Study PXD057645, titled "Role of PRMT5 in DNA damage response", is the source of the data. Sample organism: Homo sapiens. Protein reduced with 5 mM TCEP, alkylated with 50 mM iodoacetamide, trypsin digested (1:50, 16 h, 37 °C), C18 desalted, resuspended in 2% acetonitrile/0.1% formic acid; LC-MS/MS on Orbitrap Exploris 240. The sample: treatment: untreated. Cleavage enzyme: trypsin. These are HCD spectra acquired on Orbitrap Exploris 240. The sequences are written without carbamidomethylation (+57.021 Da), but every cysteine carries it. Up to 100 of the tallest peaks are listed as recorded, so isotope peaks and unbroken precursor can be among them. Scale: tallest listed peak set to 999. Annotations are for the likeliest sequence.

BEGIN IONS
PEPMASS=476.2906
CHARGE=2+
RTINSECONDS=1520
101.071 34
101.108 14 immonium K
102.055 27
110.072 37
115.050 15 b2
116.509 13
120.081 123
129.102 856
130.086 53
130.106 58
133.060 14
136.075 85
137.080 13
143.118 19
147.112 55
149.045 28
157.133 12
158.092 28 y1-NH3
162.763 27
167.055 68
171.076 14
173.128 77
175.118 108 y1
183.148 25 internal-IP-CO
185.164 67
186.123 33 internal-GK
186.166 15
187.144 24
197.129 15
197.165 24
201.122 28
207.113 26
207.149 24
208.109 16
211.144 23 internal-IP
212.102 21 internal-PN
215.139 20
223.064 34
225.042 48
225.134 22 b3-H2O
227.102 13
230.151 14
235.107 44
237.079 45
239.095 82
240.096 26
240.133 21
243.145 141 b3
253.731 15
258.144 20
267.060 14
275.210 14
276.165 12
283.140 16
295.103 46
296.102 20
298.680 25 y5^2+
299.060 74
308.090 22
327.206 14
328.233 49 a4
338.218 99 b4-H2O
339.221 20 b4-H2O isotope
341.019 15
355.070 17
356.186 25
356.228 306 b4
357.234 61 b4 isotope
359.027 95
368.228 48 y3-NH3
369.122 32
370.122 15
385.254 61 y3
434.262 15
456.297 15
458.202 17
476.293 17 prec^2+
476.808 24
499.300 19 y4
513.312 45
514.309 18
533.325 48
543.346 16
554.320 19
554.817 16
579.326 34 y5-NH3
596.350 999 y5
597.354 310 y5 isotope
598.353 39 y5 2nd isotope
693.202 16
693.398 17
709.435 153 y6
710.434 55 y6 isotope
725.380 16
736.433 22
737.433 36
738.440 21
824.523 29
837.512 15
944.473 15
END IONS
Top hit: GGKIPNPIR
Match confidence: near certain
Next best: none in contention
Formula: C42H74N14O11
Theoretical neutral mass: 950.5661 Da
Protein match: Probable ATP-dependent RNA helicase DDX23 (DDX23, Q9BUQ8)
Protein's organism: Homo sapiens
Stretches of unproven order: P7-I8